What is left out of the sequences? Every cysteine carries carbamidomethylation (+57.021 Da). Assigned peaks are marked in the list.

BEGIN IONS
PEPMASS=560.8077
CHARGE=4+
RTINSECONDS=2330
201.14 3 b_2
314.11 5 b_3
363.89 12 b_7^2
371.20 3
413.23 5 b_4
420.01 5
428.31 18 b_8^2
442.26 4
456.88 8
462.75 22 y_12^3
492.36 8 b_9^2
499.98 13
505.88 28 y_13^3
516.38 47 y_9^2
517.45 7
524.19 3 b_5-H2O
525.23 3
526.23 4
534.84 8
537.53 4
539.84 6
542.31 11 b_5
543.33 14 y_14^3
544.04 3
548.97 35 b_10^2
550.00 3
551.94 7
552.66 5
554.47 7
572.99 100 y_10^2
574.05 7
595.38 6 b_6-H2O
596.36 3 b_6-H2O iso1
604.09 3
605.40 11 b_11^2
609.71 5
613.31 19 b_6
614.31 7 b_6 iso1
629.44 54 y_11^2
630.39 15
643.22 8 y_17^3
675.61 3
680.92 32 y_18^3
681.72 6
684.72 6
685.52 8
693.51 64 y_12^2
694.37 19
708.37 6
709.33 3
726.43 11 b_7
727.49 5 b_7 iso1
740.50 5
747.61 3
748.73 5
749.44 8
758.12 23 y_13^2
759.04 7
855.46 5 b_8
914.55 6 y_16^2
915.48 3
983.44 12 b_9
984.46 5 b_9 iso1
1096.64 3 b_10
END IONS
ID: VTIVEALEQILPNEDKDVSK - 0.99
Chemical formula: C98H166N24O35
Monoisotopic mass: 2239.1947 Da
Precursor mass error: +3.1 ppm
Cleavages seen: 10 of 19
Neutral mass: 2239.202 Da
Stretches of unproven order: V1-T2, P12-K20

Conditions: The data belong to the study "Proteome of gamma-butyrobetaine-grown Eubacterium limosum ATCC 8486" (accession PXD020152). Material from Eubacterium limosum was analysed. Cells lysed (RIPA, urea/thiourea), TCA precipitated, reduced, alkylated, trypsin digested; online 2D LC (high-pH C18 in 8 fractions, then low-pH C18) on Orbitrap Fusion, data-dependent MS/MS. Recorded for this sample: strain: ATCC 8486; genome: CP019962.1; material: cells; treatment: gamma-butyrobetaine as growth substrate; dose: 50 mM; medium: defined anaerobic low salt medium. The protease here was trypsin. MS/MS acquired on Orbitrap Fusion. Expect fragment mass errors of up to 0.5 m/z.